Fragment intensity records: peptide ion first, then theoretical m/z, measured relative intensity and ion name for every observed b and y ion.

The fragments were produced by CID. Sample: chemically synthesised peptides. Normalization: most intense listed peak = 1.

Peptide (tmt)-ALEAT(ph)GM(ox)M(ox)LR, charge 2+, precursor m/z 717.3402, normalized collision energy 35
mz 288.203 intens 0.050 y2
mz 301.207 intens 0.100 b1
mz 414.291 intens 0.130 b2
mz 435.238 intens 0.080 y3
mz 543.334 intens 0.360 b3
mz 582.274 intens 0.050 y4
mz 614.371 intens 0.290 b4
mz 639.295 intens 1.000 y5
mz 795.385 intens 0.030 b5
mz 820.309 intens 0.030 y6
mz 852.407 intens 0.010 b6
mz 891.346 intens 0.100 y7
mz 999.442 intens 0.090 b7
mz 1020.389 intens 0.010 y8
mz 1133.473 intens 0.040 y9
mz 1146.477 intens 0.030 b8
mz 1259.561 intens 0.060 b9

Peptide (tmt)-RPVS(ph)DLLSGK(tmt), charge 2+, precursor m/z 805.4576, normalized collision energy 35
mz 376.276 intens 0.610 y1
mz 386.271 intens 0.780 b1
mz 431.266 intens 0.010 y6(2+)
mz 433.297 intens 0.130 y2
mz 483.324 intens 0.030 b2
mz 489.255 intens 0.160 b6(2+)
mz 514.765 intens 0.030 y7(2+)
mz 520.329 intens 0.280 y3
mz 545.797 intens 0.180 b7(2+)
mz 564.299 intens 0.060 y8(2+)
mz 582.393 intens 0.080 b3
mz 589.313 intens 0.070 b8(2+)
mz 612.826 intens 0.030 y9(2+)
mz 617.823 intens 0.260 b9(2+)
mz 633.413 intens 0.330 y4
mz 746.497 intens 1.000 y5
mz 749.391 intens 0.370 b4
mz 861.524 intens 0.330 y6
mz 864.418 intens 0.400 b5
mz 977.502 intens 0.070 b6
mz 1028.523 intens 0.130 y7
mz 1090.586 intens 0.130 b7
mz 1127.591 intens 0.200 y8
mz 1177.618 intens 0.050 b8
mz 1224.644 intens 0.780 y9
mz 1234.639 intens 0.160 b9

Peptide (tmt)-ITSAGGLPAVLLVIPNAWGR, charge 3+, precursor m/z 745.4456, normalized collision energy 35
mz 232.140 intens 0.021 y2
mz 343.254 intens 0.021 b1
mz 418.220 intens 0.032 y3
mz 444.302 intens 0.021 b2
mz 456.756 intens 0.074 y8(2+)
mz 489.257 intens 0.116 y4
mz 513.298 intens 0.021 y9(2+)
mz 569.840 intens 0.042 y10(2+)
mz 602.371 intens 0.032 b4
mz 603.300 intens 0.053 y5
mz 654.893 intens 0.053 y12(2+)
mz 659.393 intens 0.063 b5
mz 700.353 intens 1.000 y6
mz 703.419 intens 0.105 y13(2+)
mz 716.414 intens 0.095 b6
mz 813.437 intens 0.463 y7
mz 829.498 intens 0.095 b7
mz 852.501 intens 0.011 y17(2+)
mz 896.017 intens 0.021 y18(2+)
mz 912.505 intens 0.305 y8
mz 997.588 intens 0.032 b9
mz 1025.589 intens 0.095 y9
mz 1096.656 intens 0.126 b10
mz 1138.673 intens 0.032 y10
mz 1209.740 intens 0.021 b11
mz 1534.977 intens 0.011 b14

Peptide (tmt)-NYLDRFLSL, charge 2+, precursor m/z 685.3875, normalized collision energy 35
mz 219.134 intens 0.040 y2
mz 344.213 intens 0.130 b1
mz 432.253 intens 0.050 y7(2+)
mz 446.248 intens 0.350 b5(2+)
mz 479.286 intens 0.060 y4
mz 507.276 intens 0.160 b2
mz 519.782 intens 0.140 b6(2+)
mz 576.324 intens 0.460 b7(2+)
mz 619.840 intens 0.400 b8(2+)
mz 620.361 intens 0.460 b3
mz 635.388 intens 0.910 y5
mz 735.387 intens 1.000 b4
mz 750.414 intens 0.090 y6
mz 863.499 intens 0.140 y7
mz 891.489 intens 0.020 b5
mz 1026.562 intens 0.150 y8
mz 1038.557 intens 0.020 b6
mz 1151.641 intens 0.040 b7

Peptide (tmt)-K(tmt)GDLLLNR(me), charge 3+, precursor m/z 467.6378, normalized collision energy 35
mz 189.135 intens 0.060 y1
mz 294.218 intens 0.020 b1(2+)
mz 322.728 intens 0.010 b2(2+)
mz 380.242 intens 1.000 b3(2+)
mz 416.262 intens 0.030 y3
mz 436.784 intens 0.120 b4(2+)
mz 493.326 intens 0.170 b5(2+)
mz 529.346 intens 0.040 y4
mz 549.868 intens 0.150 b6(2+)
mz 587.428 intens 0.020 b1
mz 606.889 intens 0.320 b7(2+)
mz 642.430 intens 0.330 y5
mz 644.450 intens 0.020 b2
mz 814.478 intens 0.020 y7

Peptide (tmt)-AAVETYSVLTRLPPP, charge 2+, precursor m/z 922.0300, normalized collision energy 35
mz 301.207 intens 0.020 b1
mz 310.176 intens 0.040 y3
mz 372.244 intens 0.030 b2
mz 471.313 intens 0.030 b3
mz 579.361 intens 0.010 y5
mz 600.355 intens 0.040 b4
mz 680.409 intens 0.030 y6
mz 701.403 intens 0.030 b5
mz 710.904 intens 0.180 b11(2+)
mz 736.411 intens 0.020 y13(2+)
mz 767.446 intens 0.140 b12(2+)
mz 793.493 intens 0.050 y7
mz 815.972 intens 0.210 b13(2+)
mz 864.466 intens 1.000 b6
mz 892.561 intens 0.030 y8
mz 951.498 intens 0.020 b7
mz 979.594 intens 0.030 y9
mz 1050.567 intens 0.020 b8
mz 1142.657 intens 0.020 y10
mz 1163.651 intens 0.020 b9
mz 1243.704 intens 0.040 y11
mz 1264.699 intens 0.010 b10
mz 1372.747 intens 0.030 y12
mz 1420.800 intens 0.020 b11
mz 1471.816 intens 0.010 y13
mz 1533.884 intens 0.090 b12
mz 1542.853 intens 0.010 y14

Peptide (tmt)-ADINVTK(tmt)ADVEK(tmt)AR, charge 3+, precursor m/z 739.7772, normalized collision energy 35
mz 301.207 intens 0.068 b1
mz 302.211 intens 0.068 y3(2+)
mz 416.234 intens 0.949 b2
mz 473.780 intens 0.085 y6(2+)
mz 509.298 intens 0.017 y7(2+)
mz 529.318 intens 0.068 b3
mz 600.871 intens 0.119 b7(2+)
mz 603.414 intens 0.203 y3
mz 636.390 intens 0.068 b8(2+)
mz 643.361 intens 0.119 b4
mz 687.927 intens 0.763 y8(2+)
mz 693.903 intens 1.000 b9(2+)
mz 732.457 intens 0.034 y4
mz 742.430 intens 0.034 b5
mz 787.985 intens 0.119 y10(2+)
mz 807.959 intens 0.169 b11(2+)
mz 831.525 intens 0.525 y5
mz 843.477 intens 0.034 b6
mz 845.007 intens 0.153 y11(2+)
mz 901.549 intens 0.949 y12(2+)
mz 946.552 intens 0.102 y6
mz 959.062 intens 0.186 y13(2+)
mz 986.588 intens 0.102 b12(2+)
mz 1017.589 intens 0.085 y7
mz 1022.106 intens 0.407 b13(2+)
mz 1386.799 intens 0.169 b9
mz 1475.895 intens 0.017 y9
mz 1614.910 intens 0.017 b11

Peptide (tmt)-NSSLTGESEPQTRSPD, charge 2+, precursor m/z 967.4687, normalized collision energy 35
mz 344.213 intens 0.070 b1
mz 431.245 intens 0.080 b2
mz 474.231 intens 0.030 y4
mz 518.277 intens 0.140 b3
mz 575.278 intens 0.040 y5
mz 631.361 intens 0.160 b4
mz 703.337 intens 0.010 y6
mz 732.409 intens 0.160 b5
mz 789.430 intens 0.090 b6
mz 800.390 intens 1.000 y7
mz 808.908 intens 0.430 b13(2+)
mz 852.424 intens 0.310 b14(2+)
mz 900.950 intens 0.150 b15(2+)
mz 918.473 intens 0.400 b7
mz 929.432 intens 0.060 y8
mz 1005.505 intens 0.150 b8
mz 1016.464 intens 0.330 y9
mz 1134.548 intens 0.740 b9
mz 1145.507 intens 0.040 y10
mz 1202.528 intens 0.200 y11
mz 1231.600 intens 0.010 b10
mz 1303.576 intens 0.190 y12
mz 1359.659 intens 0.060 b11
mz 1416.660 intens 0.070 y13
mz 1460.707 intens 0.020 b12
mz 1503.692 intens 0.070 y14
mz 1590.724 intens 0.080 y15

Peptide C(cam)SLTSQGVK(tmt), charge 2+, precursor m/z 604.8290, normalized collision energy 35
mz 248.070 intens 0.112 b2
mz 330.716 intens 0.022 y4(2+)
mz 361.154 intens 0.112 b3
mz 374.232 intens 0.022 y5(2+)
mz 376.276 intens 1.000 y1
mz 424.756 intens 0.034 y6(2+)
mz 462.202 intens 0.180 b4
mz 475.344 intens 0.180 y2
mz 481.298 intens 0.124 y7(2+)
mz 524.814 intens 0.079 y8(2+)
mz 532.366 intens 0.652 y3
mz 549.234 intens 0.146 b5
mz 660.424 intens 0.292 y4
mz 677.292 intens 0.146 b6
mz 734.314 intens 0.067 b7
mz 747.456 intens 0.360 y5
mz 833.382 intens 0.236 b8
mz 848.504 intens 0.315 y6
mz 961.588 intens 0.067 y7

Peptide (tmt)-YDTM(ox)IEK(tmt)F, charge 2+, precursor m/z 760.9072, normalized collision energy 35
mz 393.234 intens 0.140 b1
mz 456.757 intens 0.020 y5(2+)
mz 507.281 intens 0.050 y6(2+)
mz 508.260 intens 1.000 b2
mz 523.344 intens 0.420 y2
mz 609.308 intens 0.100 b3
mz 652.387 intens 0.160 y3
mz 678.368 intens 0.550 b7(2+)
mz 765.471 intens 0.070 y4
mz 869.428 intens 0.080 b5
mz 912.506 intens 0.050 y5
mz 998.470 intens 0.210 b6
mz 1013.554 intens 0.460 y6
mz 1128.581 intens 0.120 y7

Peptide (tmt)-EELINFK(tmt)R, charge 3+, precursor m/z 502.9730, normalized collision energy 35
mz 175.119 intens 0.110 y1
mz 340.226 intens 0.080 y3(2+)
mz 359.213 intens 0.090 b1
mz 397.248 intens 0.040 y4(2+)
mz 453.790 intens 0.050 y5(2+)
mz 488.255 intens 0.410 b2
mz 510.332 intens 0.360 y6(2+)
mz 574.853 intens 0.260 y7(2+)
mz 601.339 intens 0.480 b3
mz 666.900 intens 1.000 b7(2+)
mz 679.445 intens 0.020 y3
mz 714.424 intens 0.170 b4
mz 793.488 intens 0.030 y4
mz 828.466 intens 0.100 b5
mz 906.572 intens 0.010 y5
mz 975.535 intens 0.030 b6

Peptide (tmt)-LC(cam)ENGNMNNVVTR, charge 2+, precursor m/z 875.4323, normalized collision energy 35
mz 343.254 intens 0.463 b1
mz 375.235 intens 0.167 y3
mz 417.219 intens 0.037 y7(2+)
mz 474.303 intens 0.519 y4
mz 502.751 intens 0.074 y9(2+)
mz 503.285 intens 0.481 b2
mz 559.772 intens 0.037 y10(2+)
mz 588.346 intens 0.222 y5
mz 624.294 intens 0.037 y11(2+)
mz 632.328 intens 0.944 b3
mz 702.389 intens 0.389 y6
mz 704.309 intens 0.111 y12(2+)
mz 746.370 intens 0.556 b4
mz 803.392 intens 0.259 b5
mz 833.430 intens 0.629 y7
mz 917.435 intens 0.648 b6
mz 947.473 intens 0.333 y8
mz 1004.494 intens 0.574 y9
mz 1048.475 intens 0.537 b7
mz 1118.537 intens 1.000 y10
mz 1162.518 intens 0.407 b8
mz 1247.580 intens 0.352 y11
mz 1276.561 intens 0.278 b9
mz 1375.630 intens 0.537 b10
mz 1407.610 intens 1.000 y12
mz 1474.698 intens 0.389 b11
mz 1575.746 intens 0.315 b12

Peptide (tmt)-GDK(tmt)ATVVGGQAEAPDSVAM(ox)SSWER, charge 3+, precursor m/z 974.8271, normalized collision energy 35
mz 402.219 intens 0.116 b2
mz 466.284 intens 0.047 b5(2+)
mz 515.818 intens 0.163 b6(2+)
mz 565.353 intens 0.163 b7(2+)
mz 577.273 intens 0.023 y4
mz 593.863 intens 0.047 b8(2+)
mz 622.374 intens 0.047 b9(2+)
mz 640.782 intens 0.116 y11(2+)
mz 664.305 intens 0.093 y5
mz 676.301 intens 0.047 y12(2+)
mz 686.403 intens 0.442 b10(2+)
mz 721.922 intens 0.488 b11(2+)
mz 776.341 intens 0.023 y14(2+)
mz 786.443 intens 1.000 b12(2+)
mz 811.340 intens 0.070 y6
mz 821.962 intens 0.977 b13(2+)
mz 882.377 intens 0.163 y7
mz 897.392 intens 0.023 y17(2+)
mz 928.002 intens 0.233 b15(2+)
mz 931.561 intens 0.047 b5
mz 1021.052 intens 0.163 b17(2+)
mz 1030.630 intens 0.070 b6
mz 1056.571 intens 0.070 b18(2+)
mz 1068.478 intens 0.186 y9
mz 1129.698 intens 0.093 b7
mz 1173.604 intens 0.023 b20(2+)
mz 1183.505 intens 0.023 y10
mz 1186.720 intens 0.047 b8
mz 1217.120 intens 0.233 b21(2+)
mz 1243.741 intens 0.047 b9
mz 1261.131 intens 0.093 y22(2+)
mz 1280.558 intens 0.698 y11
mz 1351.595 intens 0.256 y12
mz 1371.800 intens 0.047 b10
mz 1374.681 intens 0.093 b23(2+)
mz 1480.637 intens 0.116 y13
mz 1551.674 intens 0.070 y14
mz 1571.879 intens 0.047 b12
mz 1642.917 intens 0.093 b13
mz 1793.776 intens 0.070 y17

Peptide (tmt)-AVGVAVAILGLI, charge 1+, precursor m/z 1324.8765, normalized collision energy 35
mz 457.297 intens 0.030 b3
mz 528.376 intens 0.030 y5
mz 556.366 intens 0.100 b4
mz 599.413 intens 0.010 y6
mz 627.403 intens 0.170 b5
mz 698.481 intens 0.020 y7
mz 726.471 intens 0.260 b6
mz 797.508 intens 0.450 b7
mz 910.592 intens 0.670 b8
mz 1023.676 intens 0.660 b9
mz 1024.677 intens 0.030 y11
mz 1080.698 intens 0.700 b10
mz 1193.782 intens 1.000 b11